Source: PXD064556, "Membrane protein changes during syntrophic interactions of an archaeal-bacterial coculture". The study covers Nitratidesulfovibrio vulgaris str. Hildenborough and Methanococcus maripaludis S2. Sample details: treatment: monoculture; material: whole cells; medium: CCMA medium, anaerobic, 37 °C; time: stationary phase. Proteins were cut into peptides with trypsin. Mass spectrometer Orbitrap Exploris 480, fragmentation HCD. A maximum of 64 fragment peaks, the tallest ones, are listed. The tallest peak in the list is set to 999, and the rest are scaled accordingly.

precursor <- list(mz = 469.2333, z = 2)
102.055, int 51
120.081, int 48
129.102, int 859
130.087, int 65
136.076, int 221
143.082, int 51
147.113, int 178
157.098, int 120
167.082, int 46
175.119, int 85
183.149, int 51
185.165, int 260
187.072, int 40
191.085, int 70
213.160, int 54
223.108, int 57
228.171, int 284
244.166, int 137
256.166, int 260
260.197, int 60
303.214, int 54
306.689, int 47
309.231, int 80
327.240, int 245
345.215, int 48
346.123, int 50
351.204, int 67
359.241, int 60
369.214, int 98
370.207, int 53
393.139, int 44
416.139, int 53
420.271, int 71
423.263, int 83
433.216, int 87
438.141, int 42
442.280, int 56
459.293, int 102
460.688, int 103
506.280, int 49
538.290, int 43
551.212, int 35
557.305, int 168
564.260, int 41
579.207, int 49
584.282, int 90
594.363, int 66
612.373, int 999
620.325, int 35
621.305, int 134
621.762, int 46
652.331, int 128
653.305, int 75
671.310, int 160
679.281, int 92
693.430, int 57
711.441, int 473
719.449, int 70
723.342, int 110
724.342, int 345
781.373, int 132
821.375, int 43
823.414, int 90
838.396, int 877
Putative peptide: VGENDYLK
How sure: highly likely, 90%
Mods: none
Molecular formula: C41H64N10O15
Theoretical neutral mass: 936.4553 Da
Explained intensity: 33%
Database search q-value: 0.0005
Protein: H+-transporting two-sector ATPase, A subunit (MMP0408, Q6M063)
Organism: Methanococcus maripaludis
Observed mass: 936.452 Da
Residues whose order the peaks leave open: none
Peaks accounted for: 102.055 E immonium, 129.102 a2, 130.087 y1-NH3, 136.076 Y immonium, 147.113 y1, 157.098 b2, 260.197 y2, 393.139 NDY internal, 416.139 GEND internal, 423.263 y3, 538.290 y4, 652.331 y5, 781.373 y6, 821.375 y7-NH3, 838.396 y7
Probable co-eluting peptide: VKVPGLTPK (2+), giving 228.171 b2, 244.166 y2, 327.240 b3, 345.215 y3, 612.373 y6, 711.441 y7